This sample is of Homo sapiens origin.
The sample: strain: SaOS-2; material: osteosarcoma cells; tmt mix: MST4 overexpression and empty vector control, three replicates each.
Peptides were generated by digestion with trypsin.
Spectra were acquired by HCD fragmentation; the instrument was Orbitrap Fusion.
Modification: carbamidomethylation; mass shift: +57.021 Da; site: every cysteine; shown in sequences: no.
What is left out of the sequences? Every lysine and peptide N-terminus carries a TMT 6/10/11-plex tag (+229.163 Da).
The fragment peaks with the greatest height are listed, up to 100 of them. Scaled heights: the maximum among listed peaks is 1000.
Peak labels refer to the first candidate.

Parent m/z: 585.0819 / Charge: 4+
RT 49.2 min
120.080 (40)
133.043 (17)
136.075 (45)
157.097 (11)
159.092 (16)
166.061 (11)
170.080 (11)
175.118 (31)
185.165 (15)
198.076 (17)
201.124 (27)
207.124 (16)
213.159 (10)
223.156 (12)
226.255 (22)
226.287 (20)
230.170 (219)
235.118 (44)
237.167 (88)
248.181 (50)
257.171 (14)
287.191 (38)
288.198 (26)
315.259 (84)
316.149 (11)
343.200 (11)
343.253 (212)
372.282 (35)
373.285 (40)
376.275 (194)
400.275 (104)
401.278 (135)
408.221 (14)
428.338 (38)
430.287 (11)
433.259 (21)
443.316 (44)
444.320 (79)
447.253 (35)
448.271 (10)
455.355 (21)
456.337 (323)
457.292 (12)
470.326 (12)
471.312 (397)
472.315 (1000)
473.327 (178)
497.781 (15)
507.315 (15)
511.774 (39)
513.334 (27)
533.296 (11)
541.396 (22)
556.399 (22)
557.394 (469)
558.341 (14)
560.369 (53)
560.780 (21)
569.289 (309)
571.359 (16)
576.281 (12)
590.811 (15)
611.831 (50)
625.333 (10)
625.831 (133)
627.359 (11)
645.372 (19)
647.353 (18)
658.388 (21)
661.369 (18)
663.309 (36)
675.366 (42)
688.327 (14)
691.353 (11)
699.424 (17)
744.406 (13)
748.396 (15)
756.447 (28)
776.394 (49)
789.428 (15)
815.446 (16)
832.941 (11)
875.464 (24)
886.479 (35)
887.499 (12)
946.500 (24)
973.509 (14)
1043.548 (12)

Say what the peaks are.
569.289 (b8^2); 230.170 (cleaved tag); 343.253 (b1); 376.275 (y1); 473.327 (y2); 625.831 (b9^2); 237.167 (y2^2); 315.259 (a1); 675.366 (b10^2); 511.774 (b7^2); 447.253 (b6^2); 756.447 (b5); 875.464 (y14-17^2); 658.388 (y10^2); 560.780 (b8-17^2); 699.424 (b4); 571.359 (b3); 832.941 (b13^2); 316.149 (internal LSD)

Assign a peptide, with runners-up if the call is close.
* IVEQGHEDLVLSDISPK	almost certain, 99%

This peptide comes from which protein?
Histone-lysine N-methyltransferase 2C (KMT2C, Q8NEZ4), residues 4615 to 4631.

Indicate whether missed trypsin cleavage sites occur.
The peptide contains none.

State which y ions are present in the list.
y1, y2 and y10.